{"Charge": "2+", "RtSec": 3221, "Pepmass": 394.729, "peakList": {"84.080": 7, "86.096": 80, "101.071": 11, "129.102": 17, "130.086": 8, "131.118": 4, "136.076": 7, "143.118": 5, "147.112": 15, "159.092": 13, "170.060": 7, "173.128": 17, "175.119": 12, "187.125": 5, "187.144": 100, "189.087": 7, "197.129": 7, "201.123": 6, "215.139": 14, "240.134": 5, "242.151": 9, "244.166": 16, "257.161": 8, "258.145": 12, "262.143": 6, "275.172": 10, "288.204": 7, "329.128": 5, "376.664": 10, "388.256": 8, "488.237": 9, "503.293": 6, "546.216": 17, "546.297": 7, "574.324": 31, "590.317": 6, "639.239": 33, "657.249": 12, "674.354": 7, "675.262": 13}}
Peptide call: TIADIQK
Confidence: strong
Modified residues: none | Share of listed intensity explained: 58% | Cleavages seen: 4 of 6 | Precursor neutral mass: 787.443 Da
Peaks accounted for: {"147.112": "y1", "275.172": "y2", "388.256": "y3", "574.324": "y5", "215.139": "b2", "129.102": "y1-H2O", "130.086": "y1-NH3", "257.161": "y2-H2O", "258.145": "y2-NH3", "197.129": "b2-H2O", "187.144": "a2", "242.151": "internal IQ", "84.080": "imm K-NH3", "86.096": "imm L/I", "101.071": "imm Q"}

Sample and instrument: Sample conditions: organism: Saccharomyces cerevisiae. Peptides were generated by digestion with trypsin. MS/MS fragmentation: HCD.